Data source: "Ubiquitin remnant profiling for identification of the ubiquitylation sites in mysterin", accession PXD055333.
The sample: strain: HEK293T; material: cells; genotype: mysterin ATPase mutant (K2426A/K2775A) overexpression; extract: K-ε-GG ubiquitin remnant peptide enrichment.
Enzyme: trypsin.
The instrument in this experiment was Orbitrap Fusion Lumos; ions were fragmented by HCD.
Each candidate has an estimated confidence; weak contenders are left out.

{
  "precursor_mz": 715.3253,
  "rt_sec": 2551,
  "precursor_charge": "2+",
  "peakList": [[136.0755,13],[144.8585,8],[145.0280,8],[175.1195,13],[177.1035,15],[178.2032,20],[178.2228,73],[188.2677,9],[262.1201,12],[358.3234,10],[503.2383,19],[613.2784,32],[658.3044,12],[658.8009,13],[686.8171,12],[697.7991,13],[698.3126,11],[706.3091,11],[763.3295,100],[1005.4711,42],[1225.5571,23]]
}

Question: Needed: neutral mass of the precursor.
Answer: Applying (m/z − 1.00728) × 2 yields 1428.636 Da.

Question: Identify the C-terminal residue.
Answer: Arginine, i.e. R.

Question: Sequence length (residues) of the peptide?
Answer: Peptide length = 11 residues.

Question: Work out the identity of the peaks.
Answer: 175.1195 is y1, 706.3091 is y5, 763.3295 is y6, 1005.4711 is y7, 503.2383 is y7++, 1225.5571 is y9, 613.2784 is y9++, 686.8171 is y10++, 262.1201 is b3, 177.1035 is a2, 136.0755 is immonium Y

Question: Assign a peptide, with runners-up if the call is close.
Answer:
- GFGYK(gg)GSC(cam)FHR - 99%

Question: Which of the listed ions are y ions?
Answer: y1, y5, y6, y7, y9 and y10.

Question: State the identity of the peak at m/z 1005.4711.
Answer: Ion y7 is the peak at m/z 1005.4711: the last 7 residues (KGSCFHR), charge 1+.

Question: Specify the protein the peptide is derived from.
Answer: Peptidyl-prolyl cis-trans isomerase A (PPIA, P62937), residues 45 to 55.